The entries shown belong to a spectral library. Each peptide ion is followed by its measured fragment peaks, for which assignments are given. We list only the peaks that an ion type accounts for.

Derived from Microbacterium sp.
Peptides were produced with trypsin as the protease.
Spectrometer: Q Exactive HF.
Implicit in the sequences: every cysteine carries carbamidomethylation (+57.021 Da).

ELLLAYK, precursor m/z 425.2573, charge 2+
84.045;38 [imm. E-H2O] 84.081;54 [imm. K-NH3]
86.097;1000 [imm. L/I] 102.055;44 [a1]
129.102;130 [y1-H2O] 130.086;85 [y1-NH3]
136.076;96 [imm. Y] 147.113;245 [y1]
185.129;18 [internal-LA] 199.181;117 [internal-LL-CO]
207.112;60 [internal-AY-CO] 215.139;208 [a2]
225.124;45 [b2-H2O] 227.176;77 [internal-LL]
235.109;19 [internal-AY] 243.133;53 [b2]
292.165;24 [y2-H2O] 298.212;48 [internal-LLA]
310.176;215 [y2] 338.208;74 [b3-H2O]
381.213;275 [y3] 451.289;17 [b4-H2O]
494.297;178 [y4] 607.384;102 [y5]
Estimated confidence: 99%

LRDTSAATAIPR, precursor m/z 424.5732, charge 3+
175.119;801 [y1] 272.172;1000 [y2]
385.256;848 [y3] 456.292;617 [y4]
557.340;527 [y5] 573.297;605 [b5]
Estimated confidence: 99%